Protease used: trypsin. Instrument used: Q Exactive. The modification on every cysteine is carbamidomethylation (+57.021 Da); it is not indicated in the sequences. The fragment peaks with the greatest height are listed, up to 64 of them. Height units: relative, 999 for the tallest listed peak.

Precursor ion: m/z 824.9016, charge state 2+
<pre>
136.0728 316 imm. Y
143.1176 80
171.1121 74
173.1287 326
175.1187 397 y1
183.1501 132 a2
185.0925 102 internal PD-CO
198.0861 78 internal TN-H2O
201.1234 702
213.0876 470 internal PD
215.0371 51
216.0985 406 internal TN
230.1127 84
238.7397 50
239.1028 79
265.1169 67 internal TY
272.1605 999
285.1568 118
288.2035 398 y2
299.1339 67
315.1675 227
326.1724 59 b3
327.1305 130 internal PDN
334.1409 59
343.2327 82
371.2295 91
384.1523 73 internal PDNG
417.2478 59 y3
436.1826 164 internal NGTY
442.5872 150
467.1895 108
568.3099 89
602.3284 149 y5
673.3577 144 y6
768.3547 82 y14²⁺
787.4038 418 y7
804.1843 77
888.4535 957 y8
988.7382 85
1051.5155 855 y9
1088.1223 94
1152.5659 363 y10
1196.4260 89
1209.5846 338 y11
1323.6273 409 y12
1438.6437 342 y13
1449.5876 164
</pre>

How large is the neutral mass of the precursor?
1647.789 Da. Working: subtract the proton mass 1.00728 from the m/z, then multiply by 2.

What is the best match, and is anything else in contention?
LPDNGTYTNANAELR, 0.99

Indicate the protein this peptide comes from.
Protein-export membrane protein SecF (secF, A0AA87NSH6, Treponema medium), residues 185 to 199.